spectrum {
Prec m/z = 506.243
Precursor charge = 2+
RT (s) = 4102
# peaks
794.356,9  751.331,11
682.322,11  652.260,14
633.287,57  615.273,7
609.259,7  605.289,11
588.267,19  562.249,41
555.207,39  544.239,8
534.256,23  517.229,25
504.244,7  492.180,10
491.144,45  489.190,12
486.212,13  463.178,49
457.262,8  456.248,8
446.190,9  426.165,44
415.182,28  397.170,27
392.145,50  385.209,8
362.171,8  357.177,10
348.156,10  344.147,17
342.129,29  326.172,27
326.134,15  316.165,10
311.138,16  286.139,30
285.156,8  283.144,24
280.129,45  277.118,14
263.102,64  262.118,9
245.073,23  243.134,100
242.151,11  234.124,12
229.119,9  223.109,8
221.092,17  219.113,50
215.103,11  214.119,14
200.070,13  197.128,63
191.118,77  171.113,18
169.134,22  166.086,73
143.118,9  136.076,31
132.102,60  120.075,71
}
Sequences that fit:
* AFEDVAVNF 99%
Mods: none
Formula: C47H66N10O15
Theoretical neutral mass: 1010.4709 Da
Share of listed intensity explained: 42%
Bond coverage: 7 of 8
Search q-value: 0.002
Observed mass: 1010.471 Da
Fragment ions: a2 at 191.118 | y1 at 166.086 | y2-17 at 263.102 | b6 at 633.287 | b2 at 219.113 | int FED at 392.145 | b4 at 463.178 | y2 at 280.129 | b5 at 562.249 | int DVA at 286.139 | int EDVA at 415.182 | a5 at 534.256 | int EDV at 344.147 | int EDV-18 at 326.134 | a6 at 605.289 | b3 at 348.156 | y2-18 at 262.118 | b5-18 at 544.239 | y3-17 at 362.171 | int AVN at 285.156 | int DVAV at 385.209 | b6-18 at 615.273
Probable co-eluting peptide: YFDEPVEL, charge 2, m/z 506.24; its peaks: y1 at 132.102 | b2 at 311.138 | b3 at 426.165 | y4 at 457.262 | b4 at 555.207 | b5 at 652.260 | b6 at 751.331

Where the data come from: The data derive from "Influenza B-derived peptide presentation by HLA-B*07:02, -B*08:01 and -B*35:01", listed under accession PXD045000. Taxon: Homo sapiens. Recorded for this sample: strain: C1R.B*35:01; material: B-lymphoblastoid cells; genotype: transfected with HLA-B*35:01; treatment: uninfected; extract: HLA class I peptides immunopurified with W6/32 antibody; fraction: pool 4. Which protease was used? None; the peptides were measured undigested. Instrument for these spectra: Q Exactive.